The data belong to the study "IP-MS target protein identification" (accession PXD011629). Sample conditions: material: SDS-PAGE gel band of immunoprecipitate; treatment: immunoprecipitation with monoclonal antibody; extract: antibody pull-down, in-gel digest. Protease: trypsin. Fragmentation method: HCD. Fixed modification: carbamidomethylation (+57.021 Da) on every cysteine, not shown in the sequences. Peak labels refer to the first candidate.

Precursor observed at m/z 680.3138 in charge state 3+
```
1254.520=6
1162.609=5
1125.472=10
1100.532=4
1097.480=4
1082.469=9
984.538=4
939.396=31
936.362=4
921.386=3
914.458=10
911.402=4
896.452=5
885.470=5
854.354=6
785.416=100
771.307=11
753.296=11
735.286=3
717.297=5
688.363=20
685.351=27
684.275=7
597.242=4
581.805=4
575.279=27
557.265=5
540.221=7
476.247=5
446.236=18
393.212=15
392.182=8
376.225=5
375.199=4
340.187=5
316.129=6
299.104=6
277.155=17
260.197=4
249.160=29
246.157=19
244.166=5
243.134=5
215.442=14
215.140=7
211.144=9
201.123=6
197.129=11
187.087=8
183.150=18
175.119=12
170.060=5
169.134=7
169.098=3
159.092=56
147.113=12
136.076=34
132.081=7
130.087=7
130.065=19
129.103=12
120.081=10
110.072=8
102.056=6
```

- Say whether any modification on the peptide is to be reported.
  No, none.

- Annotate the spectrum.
  102.056 Imm-E | 110.072 Imm-H | 159.092 Imm-W | 169.098 PA internal | 175.119 y1 | 183.150 PL-CO internal | 211.144 PL internal | 215.140 LE-CO internal | 243.134 LE internal | 246.157 y2 | 316.129 WE internal | 340.187 EPL internal | 375.199 y3 | 393.212 y7²⁺ | 446.236 y4 | 540.221 b4 | 557.265 y5-H2O | 575.279 y5 | 597.242 b5 | 684.275 b6 | 688.363 y6 | 753.296 b7-H2O | 771.307 b7 | 785.416 y7 | 896.452 y8-H2O | 911.402 a9 | 914.458 y8 | 921.386 b9-H2O | 939.396 b9 | 1097.480 a10 | 1100.532 y9 | 1125.472 b10 | 1254.520 b11

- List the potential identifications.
  SWEHGSSPAWEPLEAEAR
Probability correct: 0.99
Lower-ranked matches: n/a

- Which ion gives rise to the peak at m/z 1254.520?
  The identity of the m/z 1254.520 peak is b11: the first 11 residues (SWEHGSSPAWE), charge 1+.

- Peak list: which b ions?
  b4, b5, b6, b7, b9, b10 and b11.

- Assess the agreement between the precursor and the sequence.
  Calculated m/z: 680.3133; error: +0.7 ppm.

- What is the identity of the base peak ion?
  The signal at m/z 785.416 corresponds to y7, namely the last 7 residues (PLEAEAR), charge 1+.